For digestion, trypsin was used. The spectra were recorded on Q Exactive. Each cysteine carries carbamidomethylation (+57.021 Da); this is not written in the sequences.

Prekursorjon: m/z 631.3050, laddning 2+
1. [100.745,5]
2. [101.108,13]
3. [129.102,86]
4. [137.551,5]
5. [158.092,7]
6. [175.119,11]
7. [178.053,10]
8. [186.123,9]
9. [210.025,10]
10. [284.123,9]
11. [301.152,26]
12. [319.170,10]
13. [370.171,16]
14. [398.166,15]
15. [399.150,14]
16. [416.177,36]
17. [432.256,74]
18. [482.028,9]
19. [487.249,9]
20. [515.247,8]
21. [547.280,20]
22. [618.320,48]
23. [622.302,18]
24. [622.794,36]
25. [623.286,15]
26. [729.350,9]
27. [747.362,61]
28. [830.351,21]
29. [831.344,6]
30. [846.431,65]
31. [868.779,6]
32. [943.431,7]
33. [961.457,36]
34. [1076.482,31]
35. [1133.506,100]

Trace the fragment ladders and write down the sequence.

The precursor at m/z 631.3050 with charge 2+ has a neutral mass of 1260.595 Da.

y series | from C-terminus | start H2O + H+ (19.018):
y1 175.119: +156.101 = R
y3 319.170: +144.051 = tentatively G + S, order unknown
y4 432.256: +113.086 = L/I
y5 547.280: +115.024 = D
y6 618.320: +71.040 = A
y7 747.362: +129.042 = E
y8 846.431: +99.069 = V
y9 961.457: +115.026 = D
y10 1076.482: +115.025 = D
y11 1133.506: +57.024 = G
From the final y ion to the full peptide (MH+): 128.10 = K

b ions: N-terminus first, starting mass one proton (1.007):
b2 186.123: +185.116 = tentatively G + K, order unknown
b3 301.152: +115.029 = D
b4 416.177: +115.025 = D
b5 515.247: +99.070 = V
b 830.351: +315.104 = tentatively E + W, order unknown
b 943.431: +113.080 = L/I
Subtract the last b ion from the whole peptide (MH+, less water): 300.16 = a gap, not read here

Putting the steps together: KGDDVEADL[144.051 Da]R. This is not a full sequence. L = Leu or Ile.

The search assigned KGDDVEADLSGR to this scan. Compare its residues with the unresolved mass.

144.051: SG, 144.053 by calculation
Total: 1260.595 Da calculated, 1260.595 Da from the precursor.

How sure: 99%
Ion assignments:
1133.506  y11
432.256  y4
846.431  y8
747.362  y7
618.320  y6
622.794  precursor-NH3(2+)
416.177  b4
961.457  y9
1076.482  y10
301.152  b3
830.351  b8
547.280  y5
622.302  precursor-H2O(2+)
398.166  b4-H2O
399.150  b4-NH3
101.108  a1
175.119  y1
319.170  y3
487.249  a5
186.123  b2
284.123  b3-NH3
729.350  y7-H2O
515.247  b5
158.092  y1-NH3
943.431  b9